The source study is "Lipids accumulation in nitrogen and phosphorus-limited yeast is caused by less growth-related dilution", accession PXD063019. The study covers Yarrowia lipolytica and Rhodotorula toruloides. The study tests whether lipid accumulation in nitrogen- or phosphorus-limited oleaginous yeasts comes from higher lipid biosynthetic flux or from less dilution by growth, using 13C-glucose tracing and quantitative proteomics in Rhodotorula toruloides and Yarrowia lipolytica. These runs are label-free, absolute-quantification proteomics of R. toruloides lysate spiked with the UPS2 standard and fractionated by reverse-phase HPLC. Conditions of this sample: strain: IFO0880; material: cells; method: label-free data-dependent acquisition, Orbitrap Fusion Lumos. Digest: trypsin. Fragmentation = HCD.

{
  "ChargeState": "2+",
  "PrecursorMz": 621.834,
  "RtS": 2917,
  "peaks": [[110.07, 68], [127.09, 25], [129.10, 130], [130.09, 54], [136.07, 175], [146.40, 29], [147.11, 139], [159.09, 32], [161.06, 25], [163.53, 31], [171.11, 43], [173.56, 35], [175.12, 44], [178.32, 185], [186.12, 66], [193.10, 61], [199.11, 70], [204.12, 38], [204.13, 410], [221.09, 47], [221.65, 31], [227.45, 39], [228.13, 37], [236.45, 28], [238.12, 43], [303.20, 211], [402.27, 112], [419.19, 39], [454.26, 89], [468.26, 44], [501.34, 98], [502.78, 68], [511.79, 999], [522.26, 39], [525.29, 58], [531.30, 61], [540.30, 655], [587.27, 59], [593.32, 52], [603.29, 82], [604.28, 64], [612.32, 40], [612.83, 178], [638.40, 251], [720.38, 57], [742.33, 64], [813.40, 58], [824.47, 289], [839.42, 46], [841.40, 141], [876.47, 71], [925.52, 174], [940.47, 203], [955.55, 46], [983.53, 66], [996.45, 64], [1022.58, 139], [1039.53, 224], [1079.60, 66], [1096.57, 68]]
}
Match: YGPTWHVVVGK (secure, 99%)
Chemical formula: C60H87N15O14 | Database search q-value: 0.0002 | Measured neutral mass: 1241.653 Da
Explained peaks: 110.07 [imm. H], 129.10 [y1-H2O], 130.09 [y1-NH3], 136.07 [imm. Y], 147.11 [y1], 159.09 [imm. W], 171.11 [internal PT-CO], 186.12 [y2-H2O], 193.10 [a2], 199.11 [internal PT], 204.13 [y2], 221.09 [b2], 303.20 [y3], 402.27 [y4], 419.19 [b4], 454.26 [y8-H2O++], 501.34 [y5], 502.78 [y9-H2O++], 511.79 [y9++], 531.30 [y10-H2O++], 540.30 [y10++], 612.83 [p-H2O++], 638.40 [y6], 720.38 [internal PTWHVV], 742.33 [b6], 813.40 [a7], 824.47 [y7], 841.40 [b7], 925.52 [y8], 940.47 [b8], 1022.58 [y9], 1039.53 [b9], 1079.60 [y10]